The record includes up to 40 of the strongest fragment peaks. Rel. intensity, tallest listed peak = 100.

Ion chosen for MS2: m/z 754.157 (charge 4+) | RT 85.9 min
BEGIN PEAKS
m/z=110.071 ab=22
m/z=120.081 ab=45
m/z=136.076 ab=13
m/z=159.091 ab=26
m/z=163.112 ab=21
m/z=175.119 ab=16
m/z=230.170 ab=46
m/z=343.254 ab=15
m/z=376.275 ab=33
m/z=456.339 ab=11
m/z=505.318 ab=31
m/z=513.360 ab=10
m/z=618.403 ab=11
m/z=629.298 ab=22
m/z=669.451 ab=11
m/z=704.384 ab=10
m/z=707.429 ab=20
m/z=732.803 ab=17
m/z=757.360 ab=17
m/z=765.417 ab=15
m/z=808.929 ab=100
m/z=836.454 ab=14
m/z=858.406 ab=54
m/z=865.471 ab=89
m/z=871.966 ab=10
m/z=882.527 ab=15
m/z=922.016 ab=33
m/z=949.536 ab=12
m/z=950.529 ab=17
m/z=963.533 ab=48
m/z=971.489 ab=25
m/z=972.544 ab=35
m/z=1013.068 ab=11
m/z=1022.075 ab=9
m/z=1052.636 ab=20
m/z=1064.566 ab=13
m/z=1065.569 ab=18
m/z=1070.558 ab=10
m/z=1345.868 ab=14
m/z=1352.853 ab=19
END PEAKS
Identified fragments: 175.119 = y1; 629.298 = y5; 757.360 = y6; 858.406 = y7; 971.489 = y8; 1070.558 = y9; 704.384 = b4; 808.929 = b12^2+; 865.471 = b13^2+; 922.016 = b14^2+; 972.544 = b15^2+; 1022.075 = b16^2+; 963.533 = b15-H2O^2+; 1013.068 = b16-H2O^2+; 110.071 = imm H; 230.170 = cleaved tag
Sequences that fit:
  [TMT6plex]-EMLTSVNVRLEDLITVITQTESHR (90%)
PTMs: a TMT 6/10/11-plex tag on the N-terminus
Molecular formula: C126[13C]4H222N35[15N]O43S
Calculated monoisotopic mass: 3012.6117 Da
Cleavages seen: 10 of 23
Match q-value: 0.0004
Source protein: V-type proton ATPase 116 kDa subunit a 4 (Atp6v0a4, Q920R6)
Location: 258-281
Observed mass: 3012.599 Da
Order not fixed by the main ion series: E1-T4, S5-D12, T20-H23
Probable second peptide in the scan: [TMT6plex]-LC[Carbamidomethyl]YVALDFEQEMATAASSSSLEK[TMT6plex] (4+, m/z 752.88): 376.275 = y1; 505.318 = y2; 618.403 = y3; 765.417 = b4; 836.454 = b5; 949.536 = b6; 1064.566 = b7

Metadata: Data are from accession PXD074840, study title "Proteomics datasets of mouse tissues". Biological source: Mus musculus. Tissue lysis in RIPA, acetone precipitation, trypsin digestion, TMT11plex labelling, ZIC-HILIC glycopeptide enrichment; Vanquish Neo nanoLC, Orbitrap Exploris 240, DDA stepped HCD. Conditions of this sample: strain: C57BL/6N; sex: male and female mixed in TMT set. Proteins were cut into peptides with trypsin. Instrument: Orbitrap Exploris 240; fragmentation: HCD.